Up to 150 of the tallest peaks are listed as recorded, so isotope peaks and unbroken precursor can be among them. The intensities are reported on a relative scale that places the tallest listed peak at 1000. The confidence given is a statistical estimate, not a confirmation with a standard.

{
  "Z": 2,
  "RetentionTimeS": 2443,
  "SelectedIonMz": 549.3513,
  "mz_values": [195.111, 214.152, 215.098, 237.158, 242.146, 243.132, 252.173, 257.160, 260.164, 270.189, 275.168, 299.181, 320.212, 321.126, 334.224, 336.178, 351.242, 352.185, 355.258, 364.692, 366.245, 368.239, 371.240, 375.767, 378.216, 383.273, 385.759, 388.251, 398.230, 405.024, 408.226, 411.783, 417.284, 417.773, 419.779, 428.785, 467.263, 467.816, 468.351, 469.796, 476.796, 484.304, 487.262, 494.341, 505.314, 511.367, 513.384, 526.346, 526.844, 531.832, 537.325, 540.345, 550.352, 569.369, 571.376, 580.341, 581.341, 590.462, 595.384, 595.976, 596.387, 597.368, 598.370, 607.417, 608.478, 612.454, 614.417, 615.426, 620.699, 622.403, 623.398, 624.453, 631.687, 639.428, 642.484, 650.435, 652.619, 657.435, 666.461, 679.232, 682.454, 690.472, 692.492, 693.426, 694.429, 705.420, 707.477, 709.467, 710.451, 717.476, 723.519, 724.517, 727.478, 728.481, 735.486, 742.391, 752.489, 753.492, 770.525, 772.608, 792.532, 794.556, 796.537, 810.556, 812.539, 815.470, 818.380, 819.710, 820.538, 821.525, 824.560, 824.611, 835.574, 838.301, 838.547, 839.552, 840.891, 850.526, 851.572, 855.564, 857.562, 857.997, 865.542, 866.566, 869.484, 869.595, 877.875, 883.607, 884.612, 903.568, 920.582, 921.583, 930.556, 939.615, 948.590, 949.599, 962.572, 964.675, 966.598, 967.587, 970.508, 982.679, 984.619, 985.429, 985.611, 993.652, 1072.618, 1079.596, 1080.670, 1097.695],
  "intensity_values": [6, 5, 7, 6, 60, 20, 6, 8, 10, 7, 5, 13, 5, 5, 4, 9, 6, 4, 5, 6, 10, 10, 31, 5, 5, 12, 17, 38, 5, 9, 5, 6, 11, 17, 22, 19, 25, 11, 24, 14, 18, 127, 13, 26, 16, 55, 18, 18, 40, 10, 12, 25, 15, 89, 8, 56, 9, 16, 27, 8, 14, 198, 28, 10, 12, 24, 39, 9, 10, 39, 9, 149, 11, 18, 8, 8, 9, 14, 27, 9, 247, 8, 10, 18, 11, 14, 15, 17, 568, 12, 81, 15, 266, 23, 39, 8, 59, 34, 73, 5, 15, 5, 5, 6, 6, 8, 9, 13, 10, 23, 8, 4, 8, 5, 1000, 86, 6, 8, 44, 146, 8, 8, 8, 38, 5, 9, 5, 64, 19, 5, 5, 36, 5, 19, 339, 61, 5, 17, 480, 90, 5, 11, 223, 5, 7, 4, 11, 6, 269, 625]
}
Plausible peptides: {"DVIRLIKQI": "almost certain"}
PTMs: none | Calculated mass: 1096.6968 Da | Error: -8.0 ppm | Matched intensity: 64% | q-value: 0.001 | Taxon: Homo sapiens | Precursor neutral mass: 1096.688 Da
Fragment annotation: [(260.164, "y2"), (388.251, "y3"), (614.417, "y5"), (770.525, "y6"), (385.759, "y6^2+"), (883.607, "y7"), (982.679, "y8"), (215.098, "b2"), (597.368, "b5"), (299.181, "b5^2+"), (710.451, "b6"), (838.547, "b7"), (419.779, "b7^2+"), (966.598, "b8"), (242.146, "y2-H2O"), (243.132, "y2-NH3"), (866.566, "y7-NH3"), (467.263, "b4-NH3"), (580.341, "b5-NH3"), (693.426, "b6-NH3"), (820.538, "b7-H2O"), (821.525, "b7-NH3"), (948.590, "b8-H2O"), (569.369, "a5"), (682.454, "a6"), (810.556, "a7"), (540.345, "p-H2O^2+"), (1097.695, "p"), (257.160, "int(KQ)"), (270.189, "int(IR)"), (383.273, "int(IRL)"), (511.367, "int(RLIK)"), (581.341, "b5-NH3 M+1"), (598.370, "b5 M+1"), (615.426, "y5 M+1"), (694.429, "b6-NH3 M+1"), (839.552, "b7 M+1"), (884.612, "y7 M+1"), (949.599, "b8-H2O M+1"), (967.587, "b8 M+1")]

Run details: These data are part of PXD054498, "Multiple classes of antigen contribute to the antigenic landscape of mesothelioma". The sample under study is from Homo sapiens. Experimental condition: material: pleural effusion cells; clinical group: epithelioid malignant pleural mesothelioma; extract: HLA class I peptides (W6/32 immunoprecipitation). Undigested sample; no protease applied. Note that the instrument was Bruker Daltonics timsTOF series.